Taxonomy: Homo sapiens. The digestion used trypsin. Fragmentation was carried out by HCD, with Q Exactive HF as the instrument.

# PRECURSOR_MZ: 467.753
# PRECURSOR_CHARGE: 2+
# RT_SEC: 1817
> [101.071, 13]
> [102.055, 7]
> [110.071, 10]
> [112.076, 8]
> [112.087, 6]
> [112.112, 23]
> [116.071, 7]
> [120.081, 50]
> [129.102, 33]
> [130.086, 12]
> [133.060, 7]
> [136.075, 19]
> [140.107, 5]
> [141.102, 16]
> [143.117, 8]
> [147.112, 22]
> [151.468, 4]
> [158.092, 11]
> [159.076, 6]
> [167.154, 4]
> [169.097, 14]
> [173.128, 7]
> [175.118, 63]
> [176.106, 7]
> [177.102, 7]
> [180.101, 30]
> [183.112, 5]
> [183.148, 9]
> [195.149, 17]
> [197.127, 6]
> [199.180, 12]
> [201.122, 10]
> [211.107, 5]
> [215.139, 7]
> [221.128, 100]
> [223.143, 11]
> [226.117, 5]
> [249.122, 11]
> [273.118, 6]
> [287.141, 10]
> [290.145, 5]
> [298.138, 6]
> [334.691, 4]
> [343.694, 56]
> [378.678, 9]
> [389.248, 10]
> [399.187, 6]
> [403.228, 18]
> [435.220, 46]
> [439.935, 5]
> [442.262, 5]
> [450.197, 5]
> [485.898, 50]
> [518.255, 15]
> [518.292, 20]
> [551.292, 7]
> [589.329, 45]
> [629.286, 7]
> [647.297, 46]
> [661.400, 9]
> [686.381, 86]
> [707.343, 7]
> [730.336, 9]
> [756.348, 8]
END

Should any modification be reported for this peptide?
The answer is no.

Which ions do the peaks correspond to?
y1 at 175.118; y3 at 389.248; y4 at 518.292; y5 at 589.329; y6 at 686.381; y6²⁺ at 343.694; b2 at 249.122; b6 at 647.297; y1-NH3 at 158.092; y6-H2O²⁺ at 334.691; b6-H2O at 629.286; a2 at 221.128; int. PA-CO at 141.102; int. PA at 169.097; int. TI-H2O at 197.127; int. TI at 215.139; int. PAE at 298.138; int. PAET at 399.187; Imm-E at 102.055; Imm-R-NH3 at 112.087; Imm-F at 120.081

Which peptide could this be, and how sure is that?
#1 TFPAETIR - near certain

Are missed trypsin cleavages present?
No, none.

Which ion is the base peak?
It is a2 at m/z 221.128: the first 2 residues (TF), charge 1+, minus CO.